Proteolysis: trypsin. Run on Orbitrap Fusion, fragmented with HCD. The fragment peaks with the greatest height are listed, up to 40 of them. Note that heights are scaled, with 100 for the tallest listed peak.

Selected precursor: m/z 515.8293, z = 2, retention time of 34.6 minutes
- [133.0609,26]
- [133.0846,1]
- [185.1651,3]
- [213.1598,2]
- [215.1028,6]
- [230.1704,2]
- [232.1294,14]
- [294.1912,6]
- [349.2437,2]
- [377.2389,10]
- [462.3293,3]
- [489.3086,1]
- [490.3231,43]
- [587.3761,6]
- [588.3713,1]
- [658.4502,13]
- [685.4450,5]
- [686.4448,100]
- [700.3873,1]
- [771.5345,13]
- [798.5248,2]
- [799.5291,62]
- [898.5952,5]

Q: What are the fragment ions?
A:
133.0609	y1
185.1651	int(VI-CO)
213.1598	int(VI)
215.1028	y2-NH3
230.1704	cleaved tag
232.1294	y2
349.2437	a1
377.2389	b1
462.3293	a2
490.3231	b2
587.3761	b3
658.4502	a4
686.4448	b4
771.5345	a5
799.5291	b5
898.5952	b6

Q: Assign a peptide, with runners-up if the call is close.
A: [TMT6plex]-FLPVIVN
P(correct): 99%
Competing matches: n/a